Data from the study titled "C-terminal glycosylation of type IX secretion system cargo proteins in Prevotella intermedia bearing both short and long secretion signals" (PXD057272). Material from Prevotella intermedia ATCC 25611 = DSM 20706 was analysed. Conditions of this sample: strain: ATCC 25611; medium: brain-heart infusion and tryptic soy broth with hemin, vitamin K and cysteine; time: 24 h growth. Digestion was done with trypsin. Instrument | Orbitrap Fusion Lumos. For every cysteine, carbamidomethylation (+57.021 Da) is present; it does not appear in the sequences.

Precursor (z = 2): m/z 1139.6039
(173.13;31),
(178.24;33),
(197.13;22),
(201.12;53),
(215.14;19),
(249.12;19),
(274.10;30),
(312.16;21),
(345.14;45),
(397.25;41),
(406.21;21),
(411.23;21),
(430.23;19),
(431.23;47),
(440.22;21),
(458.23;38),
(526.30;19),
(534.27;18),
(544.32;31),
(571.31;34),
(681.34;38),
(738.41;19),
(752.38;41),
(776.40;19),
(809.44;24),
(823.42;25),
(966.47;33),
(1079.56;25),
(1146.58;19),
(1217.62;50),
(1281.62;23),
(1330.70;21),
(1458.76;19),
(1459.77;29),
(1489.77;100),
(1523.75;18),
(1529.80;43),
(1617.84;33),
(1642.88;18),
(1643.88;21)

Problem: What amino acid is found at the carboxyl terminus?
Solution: Lysine, i.e. K.

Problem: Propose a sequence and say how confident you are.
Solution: TVITFVGAPDVVLE[+14.0157]AAFQCVK (probable)

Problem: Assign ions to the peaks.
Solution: 406.21 y3; 534.27 y4; 681.34 y5; 752.38 y6; 823.42 y7; 966.47 y8; 1079.56 y9; 1489.77 y13; 1617.84 y15; 201.12 b2; 397.25 b4-H2O; 544.32 b5-H2O; 173.13 a2; 197.13 int IT-H2O; 215.14 int IT; 249.12 int TF; 312.16 int PDV; 411.23 int PDVV